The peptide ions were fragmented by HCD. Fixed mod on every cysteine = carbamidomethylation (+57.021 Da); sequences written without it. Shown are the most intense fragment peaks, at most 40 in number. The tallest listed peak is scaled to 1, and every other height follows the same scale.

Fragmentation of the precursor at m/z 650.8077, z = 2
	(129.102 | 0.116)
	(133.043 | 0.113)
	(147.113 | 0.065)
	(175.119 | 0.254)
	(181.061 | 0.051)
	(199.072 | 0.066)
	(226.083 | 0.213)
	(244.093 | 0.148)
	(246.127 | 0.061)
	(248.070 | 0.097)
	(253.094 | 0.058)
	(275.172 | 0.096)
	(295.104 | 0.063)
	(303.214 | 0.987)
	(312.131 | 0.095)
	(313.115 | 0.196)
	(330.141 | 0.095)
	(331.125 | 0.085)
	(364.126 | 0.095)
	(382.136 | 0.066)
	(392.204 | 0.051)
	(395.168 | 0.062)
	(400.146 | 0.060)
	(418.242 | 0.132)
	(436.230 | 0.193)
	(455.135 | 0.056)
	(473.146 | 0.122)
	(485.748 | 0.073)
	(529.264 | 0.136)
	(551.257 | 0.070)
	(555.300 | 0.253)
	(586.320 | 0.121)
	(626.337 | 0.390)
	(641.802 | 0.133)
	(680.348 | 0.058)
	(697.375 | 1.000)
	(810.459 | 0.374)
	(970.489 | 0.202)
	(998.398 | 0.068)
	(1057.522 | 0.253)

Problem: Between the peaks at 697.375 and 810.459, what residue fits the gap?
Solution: With a residue mass of 113.084, leucine or isoleucine (L/I) matches the gap of 113.084.

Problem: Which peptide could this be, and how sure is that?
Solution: ENSCIAAHDKR (prob. 99%)

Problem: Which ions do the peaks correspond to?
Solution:
175.119  y1+
303.214  y2+
418.242  y3+
555.300  y4+
626.337  y5+
697.375  y6+
810.459  y7+
970.489  y8+
485.748  y8++
1057.522  y9+
529.264  y9++
244.093  b2+
331.125  b3+
998.398  b9+
680.348  y6-NH3+
226.083  b2-H2O+
313.115  b3-H2O+
473.146  b4-H2O+
641.802  precursor-H2O++
248.070  SC internal
253.094  HD internal
395.168  AAHD internal
133.043  imm(C(cam))

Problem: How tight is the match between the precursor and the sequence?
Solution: Theoretical m/z 650.8068; mass error +1.4 ppm.